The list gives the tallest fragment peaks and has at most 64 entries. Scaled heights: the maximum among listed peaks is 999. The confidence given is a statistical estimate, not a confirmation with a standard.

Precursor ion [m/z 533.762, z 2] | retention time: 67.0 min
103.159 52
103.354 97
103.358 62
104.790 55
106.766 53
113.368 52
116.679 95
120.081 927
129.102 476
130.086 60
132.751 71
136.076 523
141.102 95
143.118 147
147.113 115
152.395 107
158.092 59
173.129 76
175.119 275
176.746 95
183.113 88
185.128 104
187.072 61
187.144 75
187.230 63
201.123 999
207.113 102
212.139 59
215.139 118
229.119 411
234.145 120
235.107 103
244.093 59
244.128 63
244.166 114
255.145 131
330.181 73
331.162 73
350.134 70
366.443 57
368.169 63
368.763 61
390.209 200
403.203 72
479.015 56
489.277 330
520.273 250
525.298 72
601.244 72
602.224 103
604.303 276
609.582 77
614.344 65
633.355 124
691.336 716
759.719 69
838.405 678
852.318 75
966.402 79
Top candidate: DLFSDVGGTR
Assignment confidence: firm
Other contenders: n/a
Elemental formula: C45H71N13O17
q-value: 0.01
Species: Stylophora pistillata
Order not shown by the fragments: D1-L2, G7-T9
Peak annotations: {"imm F": 120.08, "y1-NH3": 158.09, "y1": 175.12, "a2": 201.12, "int. FS-CO": 207.11, "b2": 229.12, "int. FS": 235.11, "int. FSD": 350.13, "y4": 390.21, "y5": 489.28, "y6": 604.30, "y7": 691.34, "y8": 838.41}

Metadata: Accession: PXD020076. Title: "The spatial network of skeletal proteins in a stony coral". In terms of species, the sample is from Stylophora pistillata. Sample conditions: material: skeleton (cleaned skeletal powder); treatment: BS3 cross-linking; extract: EDTA-soluble skeletal organic matrix. Digestion protease: trypsin. Instrument | Q Exactive HF.